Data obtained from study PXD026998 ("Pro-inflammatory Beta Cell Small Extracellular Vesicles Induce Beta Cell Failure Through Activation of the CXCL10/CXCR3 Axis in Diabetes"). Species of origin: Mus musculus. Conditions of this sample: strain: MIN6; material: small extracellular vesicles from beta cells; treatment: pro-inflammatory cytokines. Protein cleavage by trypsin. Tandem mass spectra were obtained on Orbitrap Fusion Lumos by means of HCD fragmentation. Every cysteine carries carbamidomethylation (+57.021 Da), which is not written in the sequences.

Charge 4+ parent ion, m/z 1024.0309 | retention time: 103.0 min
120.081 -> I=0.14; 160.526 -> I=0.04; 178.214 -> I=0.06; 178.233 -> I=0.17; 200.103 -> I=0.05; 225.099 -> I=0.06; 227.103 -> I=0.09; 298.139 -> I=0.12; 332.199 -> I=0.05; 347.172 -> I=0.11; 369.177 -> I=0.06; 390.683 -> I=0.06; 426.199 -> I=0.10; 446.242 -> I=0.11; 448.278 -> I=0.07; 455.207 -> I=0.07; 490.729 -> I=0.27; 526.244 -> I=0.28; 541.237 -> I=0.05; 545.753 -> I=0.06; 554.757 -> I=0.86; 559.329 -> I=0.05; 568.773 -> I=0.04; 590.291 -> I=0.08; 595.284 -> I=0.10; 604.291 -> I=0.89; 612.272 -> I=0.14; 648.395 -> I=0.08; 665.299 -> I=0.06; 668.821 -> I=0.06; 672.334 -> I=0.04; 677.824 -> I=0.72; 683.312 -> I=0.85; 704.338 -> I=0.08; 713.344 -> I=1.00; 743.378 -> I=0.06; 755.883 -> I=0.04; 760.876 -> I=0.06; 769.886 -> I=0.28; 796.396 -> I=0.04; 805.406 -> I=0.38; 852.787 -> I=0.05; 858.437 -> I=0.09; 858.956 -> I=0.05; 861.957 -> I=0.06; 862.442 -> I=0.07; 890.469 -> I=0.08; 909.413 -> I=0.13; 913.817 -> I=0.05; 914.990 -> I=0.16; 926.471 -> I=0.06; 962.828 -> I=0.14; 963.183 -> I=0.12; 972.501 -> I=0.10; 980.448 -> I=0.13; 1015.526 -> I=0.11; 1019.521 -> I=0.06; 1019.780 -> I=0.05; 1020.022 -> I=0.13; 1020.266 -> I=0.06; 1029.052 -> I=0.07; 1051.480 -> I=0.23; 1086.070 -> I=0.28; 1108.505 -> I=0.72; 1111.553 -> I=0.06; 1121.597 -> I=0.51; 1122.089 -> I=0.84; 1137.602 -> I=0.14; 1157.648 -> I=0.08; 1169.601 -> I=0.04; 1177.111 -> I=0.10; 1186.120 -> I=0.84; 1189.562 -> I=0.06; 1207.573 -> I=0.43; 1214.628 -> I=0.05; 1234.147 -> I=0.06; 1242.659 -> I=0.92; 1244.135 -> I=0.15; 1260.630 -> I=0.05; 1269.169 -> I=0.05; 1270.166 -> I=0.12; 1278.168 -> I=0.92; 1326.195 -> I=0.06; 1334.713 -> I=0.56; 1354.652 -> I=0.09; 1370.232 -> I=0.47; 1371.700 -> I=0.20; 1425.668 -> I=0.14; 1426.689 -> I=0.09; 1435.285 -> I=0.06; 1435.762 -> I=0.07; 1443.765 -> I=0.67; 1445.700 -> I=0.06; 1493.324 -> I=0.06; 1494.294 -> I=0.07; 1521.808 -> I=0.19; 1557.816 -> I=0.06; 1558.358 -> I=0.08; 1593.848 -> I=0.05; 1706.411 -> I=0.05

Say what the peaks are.
448.278: y4, 648.395: y6, 1157.648: y10, 858.437: y14++, 914.990: y15++, 972.501: y16++, 1029.052: y17++, 1086.070: y18++, 1121.597: y19++, 1186.120: y20++, 1242.659: y21++, 1278.168: y22++, 1334.713: y23++, 1370.232: y24++, 913.817: y24+++, 1443.765: y25++, 1493.324: y26++, 1521.808: y27++, 1137.602: y31+++, 225.099: b2, 541.237: b6, 612.272: b7, 683.312: b8, 390.683: b9++, 909.413: b10, 455.207: b10++, 980.448: b11, 490.729: b11++, 1051.480: b12, 526.244: b12++, 1108.505: b13, 554.757: b13++, 1207.573: b14, 604.291: b14++, 1354.652: b15, 677.824: b15++, 1425.668: b16, 713.344: b16++, 769.886: b17++, 805.406: b18++, 861.957: b19++, 926.471: b20++, 1111.553: b32+++, 1177.111: y20-H2O++, 1234.147: y21-NH3++, 1269.169: y22-H2O++, 1326.195: y23-NH3++, 665.299: b8-H2O, 545.753: b13-H2O++, 1189.562: b14-H2O, 595.284: b14-H2O++, 668.821: b15-H2O++, 704.338: b16-H2O++, 760.876: b17-H2O++, 796.396: b18-H2O++, 1019.521: p-H2O++++, 1019.780: p-NH3++++, 200.103: int. AAG, 227.103: int. PE, 298.139: int. APE, 332.199: int. FAL, 369.177: int. AAPE, 426.199: int. PEAAG, 120.081: immonium F, 1020.022: p-NH3++++ isotope, 1020.266: p-NH3++++ 2nd isotope, 1122.089: y19++ isotope

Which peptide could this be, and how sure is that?
HSGTSAAAPEAAGVFALALEANLDLTWRDMQHLTVLTSK [99%]

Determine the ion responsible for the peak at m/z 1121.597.
You are looking at y19++ at m/z 1121.597, which corresponds to the last 19 residues (ANLDLTWRDMQHLTVLTSK), charge 2+.

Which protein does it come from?
Neuroendocrine convertase 2 (Pcsk2, P21661), residues 379 to 417.

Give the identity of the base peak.
m/z 713.344 is assigned as b16++, that is, the first 16 residues (HSGTSAAAPEAAGVFA), charge 2+.